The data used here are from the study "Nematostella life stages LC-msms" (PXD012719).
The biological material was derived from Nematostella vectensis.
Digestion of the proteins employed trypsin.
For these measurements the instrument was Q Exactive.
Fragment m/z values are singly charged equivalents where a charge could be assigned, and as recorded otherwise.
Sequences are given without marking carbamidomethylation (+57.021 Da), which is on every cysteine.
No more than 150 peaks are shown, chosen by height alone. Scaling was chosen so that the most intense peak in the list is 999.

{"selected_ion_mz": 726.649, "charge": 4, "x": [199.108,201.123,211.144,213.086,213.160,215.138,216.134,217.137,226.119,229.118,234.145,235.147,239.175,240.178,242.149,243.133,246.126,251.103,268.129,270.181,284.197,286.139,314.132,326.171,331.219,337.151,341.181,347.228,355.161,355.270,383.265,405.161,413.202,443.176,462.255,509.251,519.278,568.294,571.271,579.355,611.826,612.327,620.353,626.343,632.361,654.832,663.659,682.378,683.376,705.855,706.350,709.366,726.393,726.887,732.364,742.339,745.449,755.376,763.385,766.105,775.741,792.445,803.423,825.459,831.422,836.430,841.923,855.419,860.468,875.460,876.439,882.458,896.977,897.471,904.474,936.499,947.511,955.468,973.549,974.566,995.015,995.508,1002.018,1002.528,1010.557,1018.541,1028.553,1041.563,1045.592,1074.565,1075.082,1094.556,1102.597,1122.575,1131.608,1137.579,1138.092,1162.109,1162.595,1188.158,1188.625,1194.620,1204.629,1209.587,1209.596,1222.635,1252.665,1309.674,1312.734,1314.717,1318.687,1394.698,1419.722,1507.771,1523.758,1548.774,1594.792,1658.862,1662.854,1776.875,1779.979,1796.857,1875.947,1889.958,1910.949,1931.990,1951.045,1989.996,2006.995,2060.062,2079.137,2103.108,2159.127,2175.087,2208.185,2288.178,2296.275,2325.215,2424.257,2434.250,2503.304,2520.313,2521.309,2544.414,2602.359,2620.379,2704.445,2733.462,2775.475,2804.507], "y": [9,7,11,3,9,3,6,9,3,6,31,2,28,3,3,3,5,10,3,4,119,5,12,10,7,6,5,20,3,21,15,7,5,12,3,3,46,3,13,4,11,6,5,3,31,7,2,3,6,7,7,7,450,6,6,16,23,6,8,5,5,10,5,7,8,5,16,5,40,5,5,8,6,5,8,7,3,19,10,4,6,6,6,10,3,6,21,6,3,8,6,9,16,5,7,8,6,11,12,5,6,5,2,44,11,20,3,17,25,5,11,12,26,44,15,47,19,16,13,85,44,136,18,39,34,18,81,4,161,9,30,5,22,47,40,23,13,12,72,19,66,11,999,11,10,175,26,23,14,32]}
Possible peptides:
1. VAIVPTDEKGNPVRDPIELDLIGDISK (very strong, 99%)
PTMs: none
Elemental formula: C128H215N33O43
Matched intensity: 53%
Cleavages seen: 21 of 26
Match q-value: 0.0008
From protein: Rho GDP-dissociation inhibitor 3 (NEMVEDRAFT_v1g170702, A7SHH6)
Stretches of unproven order: P12-D15, P16-I17, S26-K27
Annotated peaks: y(23) = 2521.309, y(24) = 2620.379, b(3) = 284.197, y(18) = 1951.045, y(22) = 2424.257, y(23)-H2O = 2503.304, y(5) = 519.278, y(16) = 1779.979, y(8) = 860.468, y(20) = 2208.185, y(26) = 2804.507, y(6) = 632.361, y(2) = 234.145, y(19) = 2079.137, y(12) = 1312.734, y(25) = 2733.462, y(7) = 745.449, b(20) = 2159.127, a(4) = 355.270, y(3) = 347.228, y(10) = 1102.597, b(4) = 383.265, int(PTDEK) = 571.271, int(PTDE) = 443.176, int(PTD) = 314.132, int(PI) = 211.144, y(21)^2 = 1162.109, int(DPI) = 326.171, y(9) = 973.549, y(24)-H2O = 2602.359, int(IV) = 213.160, int(PT) = 199.108, int(IS) = 201.123, b(9)-NH3 = 936.499, y(2)-H2O = 216.134, int(LD) = 229.118, b(16)-NH3^2 = 836.430, int(IGD) = 286.139, int(VPTD) = 413.202, int(PIELD) = 568.294, y(4) = 462.255, y(17)^2 = 947.511, b(10) = 1010.557, int(IE) = 243.133, int(IE-CO) = 215.138, int(DP) = 213.086, b(12)-NH3 = 1204.629, y(2) iso1 = 235.147